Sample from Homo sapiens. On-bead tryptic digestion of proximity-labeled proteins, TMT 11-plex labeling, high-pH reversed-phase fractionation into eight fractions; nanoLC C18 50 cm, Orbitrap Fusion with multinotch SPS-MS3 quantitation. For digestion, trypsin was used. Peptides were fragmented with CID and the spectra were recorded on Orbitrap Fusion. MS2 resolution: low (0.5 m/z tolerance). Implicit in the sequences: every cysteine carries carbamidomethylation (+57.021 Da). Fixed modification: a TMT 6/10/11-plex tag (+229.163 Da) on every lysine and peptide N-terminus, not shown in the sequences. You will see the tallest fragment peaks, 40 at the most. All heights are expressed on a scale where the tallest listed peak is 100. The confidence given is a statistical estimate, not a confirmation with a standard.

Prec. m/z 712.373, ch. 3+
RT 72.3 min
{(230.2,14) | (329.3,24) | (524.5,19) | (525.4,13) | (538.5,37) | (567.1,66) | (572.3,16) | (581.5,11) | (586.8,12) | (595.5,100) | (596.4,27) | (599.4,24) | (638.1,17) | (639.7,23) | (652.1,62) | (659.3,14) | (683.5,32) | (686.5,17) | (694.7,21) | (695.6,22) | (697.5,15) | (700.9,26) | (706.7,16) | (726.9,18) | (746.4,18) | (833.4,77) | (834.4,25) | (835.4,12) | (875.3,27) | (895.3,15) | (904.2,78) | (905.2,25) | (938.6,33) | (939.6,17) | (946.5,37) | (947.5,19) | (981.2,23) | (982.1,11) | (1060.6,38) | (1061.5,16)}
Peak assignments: y6+ at 572.3 | y7+ at 659.3 | y8+ at 746.4 | y9+ at 833.4 | y10+ at 946.5 | y11+ at 1060.6 | y12++ at 599.4 | y15++ at 726.9 | y19++ at 904.2 | b1+ at 329.3 | b5+ at 683.5 | b8+ at 938.6 | b9++ at 538.5 | b10++ at 595.5 | b11++ at 652.1 | b12++ at 695.6 | b17++ at 875.3 | b19++ at 981.2 | b12-H2O++ at 686.5 | p-H2O+++ at 706.7 | y9+ 13C at 834.4 | b8+ 13C at 939.6 | y10+ 13C at 947.5 | y11+ 13C at 1061.5
Interpretation: VPVASPSAHNISSSGGAPDR (0.99)
PTMs: only the fixed ones | Elemental formula: C87[13C]4H148N27[15N]O31 | Calculated monoisotopic mass: 2134.0970 Da | Intensity explained: 71% | Cleavages seen: 11 of 19 | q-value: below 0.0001 | Neutral mass: 2134.097 Da